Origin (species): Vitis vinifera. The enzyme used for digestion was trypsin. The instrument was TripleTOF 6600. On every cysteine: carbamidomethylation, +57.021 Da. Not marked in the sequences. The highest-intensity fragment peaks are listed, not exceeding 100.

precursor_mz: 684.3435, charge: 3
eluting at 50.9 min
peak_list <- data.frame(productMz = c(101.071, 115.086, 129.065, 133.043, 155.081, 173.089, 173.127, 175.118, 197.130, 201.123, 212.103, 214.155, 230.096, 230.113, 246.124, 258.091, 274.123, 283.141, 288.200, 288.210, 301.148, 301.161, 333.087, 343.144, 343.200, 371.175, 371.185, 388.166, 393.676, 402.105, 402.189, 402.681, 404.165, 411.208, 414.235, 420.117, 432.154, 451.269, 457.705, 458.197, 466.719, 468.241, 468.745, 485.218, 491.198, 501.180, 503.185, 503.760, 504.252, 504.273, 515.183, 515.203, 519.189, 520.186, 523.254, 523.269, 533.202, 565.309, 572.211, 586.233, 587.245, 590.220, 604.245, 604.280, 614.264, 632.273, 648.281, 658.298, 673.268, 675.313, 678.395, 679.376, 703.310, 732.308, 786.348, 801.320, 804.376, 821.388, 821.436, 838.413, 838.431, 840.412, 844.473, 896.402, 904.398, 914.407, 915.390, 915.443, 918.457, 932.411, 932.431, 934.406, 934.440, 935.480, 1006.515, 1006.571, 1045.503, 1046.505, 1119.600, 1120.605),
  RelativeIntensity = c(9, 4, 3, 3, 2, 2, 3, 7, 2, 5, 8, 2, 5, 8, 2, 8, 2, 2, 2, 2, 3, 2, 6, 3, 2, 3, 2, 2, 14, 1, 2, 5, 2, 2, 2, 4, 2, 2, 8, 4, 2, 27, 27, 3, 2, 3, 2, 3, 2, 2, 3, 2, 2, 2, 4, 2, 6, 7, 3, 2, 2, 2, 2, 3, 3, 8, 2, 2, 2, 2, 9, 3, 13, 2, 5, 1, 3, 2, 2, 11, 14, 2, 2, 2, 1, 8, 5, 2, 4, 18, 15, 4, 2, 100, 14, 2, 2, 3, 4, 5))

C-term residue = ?
Arginine (R).

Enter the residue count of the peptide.
The peptide has 18 residues.

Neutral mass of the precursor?
The calculation (m/z − 1.00728) × 3 returns 2050.009 Da.

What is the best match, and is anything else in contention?
#1 LSCGDVATQLAPCINYLR [0.99]

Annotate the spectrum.
- 101.071: Imm-Q
- 133.043: Imm-C(cam)
- 155.081: int(AT-H2O)
- 173.089: int(AT)
- 173.127: a2
- 175.118: y1
- 201.123: b2
- 212.103: int(TQ-H2O)
- 230.096: int(PC-CO)
- 230.113: int(TQ)
- 246.124: int(CI-CO)
- 258.091: int(PC)
- 274.123: int(CI)
- 283.141: int(ATQ-H2O)
- 288.200: y2
- 301.148: int(ATQ)
- 333.087: int(CGD)
- 343.144: b3-H2O
- 343.200: int(TQL)
- 371.175: int(PCI)
- 388.166: int(CIN)
- 411.208: y6-NH3++
- 414.235: int(ATQL)
- 420.117: int(SCGD)
- 432.154: int(CGDV)
- 451.269: y3
- 468.241: y7++
- 468.745: y7++ M+1
- 485.218: int(PCIN)
- 503.760: y8++
- 533.202: b5
- 565.309: y4
- 604.280: a6
- 614.264: b6-H2O
- 632.273: b6
- 648.281: int(PCINY)
- 675.313: a7
- 678.395: y5
- 703.310: b7
- 786.348: b8-H2O
- 821.388: y6-NH3
- 838.431: y6
- 914.407: b9-H2O
- 915.390: b9-NH3
- 918.457: y7-NH3
- 932.411: b9
- 935.480: y7
- 1006.515: y8
- 1045.503: b10
- 1119.600: y9
- 1120.605: y9 M+1

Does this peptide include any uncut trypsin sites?
No, none.

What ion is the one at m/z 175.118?
m/z 175.118 represents y1, namely the last residue (R), charge 1+.

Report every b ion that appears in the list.
b2, b5, b6, b7, b9 and b10.

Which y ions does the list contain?
y1, y2, y3, y4, y5, y6, y7, y8 and y9.